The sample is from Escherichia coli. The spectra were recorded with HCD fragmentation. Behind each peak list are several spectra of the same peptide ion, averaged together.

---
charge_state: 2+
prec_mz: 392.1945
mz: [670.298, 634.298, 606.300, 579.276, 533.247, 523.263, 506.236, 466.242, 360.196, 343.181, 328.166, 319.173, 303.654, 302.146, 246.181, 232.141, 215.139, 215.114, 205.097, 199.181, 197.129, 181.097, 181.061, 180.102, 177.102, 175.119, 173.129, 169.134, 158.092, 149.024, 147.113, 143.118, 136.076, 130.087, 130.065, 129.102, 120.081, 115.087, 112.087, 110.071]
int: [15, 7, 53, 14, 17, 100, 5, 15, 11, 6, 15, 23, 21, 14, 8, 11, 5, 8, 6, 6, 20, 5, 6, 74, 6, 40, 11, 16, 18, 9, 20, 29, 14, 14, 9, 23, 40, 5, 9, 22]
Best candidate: LM[+15.9949]GFSGR (very high, 99%)
Chemical formula: C33H54N10O10S; Share of listed intensity explained: 51%; Taxon: Escherichia coli; Order not shown by the fragments: none
Fragment annotation:
175.119  y1 +R
232.141  y2 +G
319.173  y3 +S
466.242  y4 +F
523.263  y5 +G
670.298  y6 +M[+15.9949]
158.092  y1-NH3
215.114  y2-NH3
302.146  y3-NH3
506.236  y5-NH3
606.300  y6-CH4SO
197.129  b2-CH4SO
360.196  p-CH4SO 2+
112.087  imm(R-NH3)
120.081  imm(F)